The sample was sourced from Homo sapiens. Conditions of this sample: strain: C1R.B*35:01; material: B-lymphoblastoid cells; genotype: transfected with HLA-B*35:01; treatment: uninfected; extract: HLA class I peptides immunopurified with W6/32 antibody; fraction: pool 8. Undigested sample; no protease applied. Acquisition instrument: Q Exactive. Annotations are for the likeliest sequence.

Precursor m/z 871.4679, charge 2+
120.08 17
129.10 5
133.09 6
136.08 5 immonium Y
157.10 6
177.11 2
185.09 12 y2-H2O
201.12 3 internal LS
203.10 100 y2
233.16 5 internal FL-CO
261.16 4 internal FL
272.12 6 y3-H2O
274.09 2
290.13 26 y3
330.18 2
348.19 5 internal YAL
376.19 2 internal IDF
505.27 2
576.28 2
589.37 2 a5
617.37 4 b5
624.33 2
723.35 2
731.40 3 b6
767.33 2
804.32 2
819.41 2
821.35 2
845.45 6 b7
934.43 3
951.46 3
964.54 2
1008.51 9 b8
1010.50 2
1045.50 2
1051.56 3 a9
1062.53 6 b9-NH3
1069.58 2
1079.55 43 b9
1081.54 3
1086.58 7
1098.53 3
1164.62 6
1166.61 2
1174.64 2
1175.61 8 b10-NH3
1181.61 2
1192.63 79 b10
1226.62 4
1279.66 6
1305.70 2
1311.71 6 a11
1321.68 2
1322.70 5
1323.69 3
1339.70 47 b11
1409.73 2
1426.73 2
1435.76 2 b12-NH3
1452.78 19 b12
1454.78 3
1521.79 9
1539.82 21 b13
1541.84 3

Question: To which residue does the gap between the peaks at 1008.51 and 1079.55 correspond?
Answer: Spacing 71.04 -> alanine (A), residue mass 71.04.

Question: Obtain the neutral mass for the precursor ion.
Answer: The m/z less the proton mass (1.00728), all multiplied by 2, is 1740.921 Da.

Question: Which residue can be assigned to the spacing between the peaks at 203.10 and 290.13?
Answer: A difference of 87.03 is observed; it matches serine (S), residue mass 87.03.

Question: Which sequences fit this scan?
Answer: KIDFLNNYALFLSPS [0.99]

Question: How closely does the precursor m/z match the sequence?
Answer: The calculated m/z is 871.4616, so the error is +7.2 ppm.